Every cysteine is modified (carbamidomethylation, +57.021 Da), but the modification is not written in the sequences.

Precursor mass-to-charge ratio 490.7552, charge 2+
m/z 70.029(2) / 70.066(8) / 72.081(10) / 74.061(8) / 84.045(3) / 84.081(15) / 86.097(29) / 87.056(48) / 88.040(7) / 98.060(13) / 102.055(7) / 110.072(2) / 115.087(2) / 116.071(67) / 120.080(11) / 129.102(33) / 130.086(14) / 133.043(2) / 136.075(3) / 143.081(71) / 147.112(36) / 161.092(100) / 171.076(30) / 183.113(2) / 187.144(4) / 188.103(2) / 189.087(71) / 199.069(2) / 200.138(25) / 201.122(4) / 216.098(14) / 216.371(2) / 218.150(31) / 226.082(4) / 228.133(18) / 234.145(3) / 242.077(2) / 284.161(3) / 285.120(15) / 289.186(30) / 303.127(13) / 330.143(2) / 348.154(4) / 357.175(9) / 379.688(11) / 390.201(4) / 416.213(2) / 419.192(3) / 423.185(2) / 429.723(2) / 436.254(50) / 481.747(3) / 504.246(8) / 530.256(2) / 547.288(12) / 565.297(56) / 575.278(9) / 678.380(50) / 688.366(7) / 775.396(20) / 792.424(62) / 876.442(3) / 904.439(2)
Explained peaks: T immonium at 74.061 | E-H2O immonium at 84.045 | K-NH3 immonium at 84.081 | L/I immonium at 86.097 | N immonium at 87.056 | E immonium at 102.055 | int AA-CO at 115.087 | F immonium at 120.080 | y1-H2O at 129.102 | y1-NH3 at 130.086 | int AA at 143.081 | y1 at 147.112 | a2 at 161.092 | b2-H2O at 171.076 | int TN-CO at 188.103 | b2 at 189.087 | y2-H2O at 200.138 | y2-NH3 at 201.122 | int TN at 216.098 | y2 at 218.150 | int NL at 228.133 | b3-H2O at 285.120 | y3 at 289.186 | b3 at 303.127 | int EFA-H2O at 330.143 | int EFA at 348.154 | int NLE at 357.175 | int LEF at 390.201 | b4 at 416.213 | int EFAA at 419.192 | y4 at 436.254 | parent-H2O++ at 481.747 | int NLEF at 504.246 | y5-H2O at 547.288 | y5 at 565.297 | y6 at 678.380 | y7-NH3 at 775.396 | y7 at 792.424 | y8-NH3 at 876.442
Best match: STNLEFAAK
Confidence: 99%
Alternatives: none found
Molecular formula: C43H69N11O15; Monoisotopic mass: 979.4975 Da; Precursor mass error: -1.6 ppm; Bonds covered: 7 of 8; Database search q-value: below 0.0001; Observed mass: 979.496 Da; Order taken from the database: S1-T2

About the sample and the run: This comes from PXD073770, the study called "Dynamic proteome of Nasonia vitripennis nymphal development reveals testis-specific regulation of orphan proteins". The origin of the sample is Nasonia vitripennis. The proteins underwent trypsin digestion. MS/MS acquired on Q Exactive HF.